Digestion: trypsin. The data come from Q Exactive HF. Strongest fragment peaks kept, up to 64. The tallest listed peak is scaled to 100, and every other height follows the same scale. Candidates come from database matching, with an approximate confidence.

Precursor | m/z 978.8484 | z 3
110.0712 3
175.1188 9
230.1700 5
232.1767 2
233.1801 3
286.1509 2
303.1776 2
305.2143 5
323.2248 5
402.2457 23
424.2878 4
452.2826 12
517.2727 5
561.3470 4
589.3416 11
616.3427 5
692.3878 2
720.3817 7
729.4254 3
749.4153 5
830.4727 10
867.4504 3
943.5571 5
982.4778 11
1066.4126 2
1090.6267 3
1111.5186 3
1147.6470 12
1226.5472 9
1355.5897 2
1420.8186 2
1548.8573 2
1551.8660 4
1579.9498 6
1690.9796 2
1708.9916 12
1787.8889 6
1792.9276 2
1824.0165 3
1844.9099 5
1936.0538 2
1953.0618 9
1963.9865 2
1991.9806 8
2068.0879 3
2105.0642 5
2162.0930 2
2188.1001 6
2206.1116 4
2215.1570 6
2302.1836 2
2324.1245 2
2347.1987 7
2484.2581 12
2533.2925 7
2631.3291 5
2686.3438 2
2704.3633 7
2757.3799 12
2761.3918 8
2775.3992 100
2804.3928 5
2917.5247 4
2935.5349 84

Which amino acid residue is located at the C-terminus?
It is arginine (R).

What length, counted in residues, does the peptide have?
Residues: 19.

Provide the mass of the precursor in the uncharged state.
It comes to 2933.523 Da, via (m/z − 1.00728) × 3.

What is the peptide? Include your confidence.
(+304.21)-FHMFDEDEK(+304.21)GFITIVDVQR [secure]

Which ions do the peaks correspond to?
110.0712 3 imm. H
175.1188 9 y1
230.1700 5 none
232.1767 2 none
233.1801 3 none
286.1509 2 y2-NH3
303.1776 2 y2
305.2143 5 tag ion
323.2248 5 none
402.2457 23 y3
424.2878 4 a1
452.2826 12 b1
517.2727 5 y4
561.3470 4 a2
589.3416 11 b2
616.3427 5 y5
692.3878 2 a3
720.3817 7 b3
729.4254 3 y6
749.4153 5 none
830.4727 10 y7
867.4504 3 b4
943.5571 5 y8
982.4778 11 b5
1066.4126 2 none
1090.6267 3 y9
1111.5186 3 b6
1147.6470 12 y10
1226.5472 9 b7
1355.5897 2 b8
1420.8186 2 none
1548.8573 2 none
1551.8660 4 none
1579.9498 6 y11
1690.9796 2 y12-H2O
1708.9916 12 y12
1787.8889 6 b9
1792.9276 2 none
1824.0165 3 y13
1844.9099 5 b10
1936.0538 2 none
1953.0618 9 y14
1963.9865 2 a11
1991.9806 8 b11
2068.0879 3 y15
2105.0642 5 b12
2162.0930 2 none
2188.1001 6 b13-H2O
2206.1116 4 b13
2215.1570 6 y16
2302.1836 2 b14-NH3
2324.1245 2 none
2347.1987 7 none
2484.2581 12 none
2533.2925 7 b16
2631.3291 5 none
2686.3438 2 none
2704.3633 7 none
2757.3799 12 none
2761.3918 8 none
2775.3992 100 none
2804.3928 5 none
2917.5247 4 none
2935.5349 84 none

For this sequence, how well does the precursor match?
Expected m/z 978.8487; deviation -0.3 ppm.

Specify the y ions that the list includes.
y1, y2, y3, y4, y5, y6, y7, y8, y9, y10, y11, y12, y13, y14, y15 and y16.

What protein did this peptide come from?
Glycerol-3-phosphate dehydrogenase, mitochondrial (Gpd2, P35571), residues 632 to 650.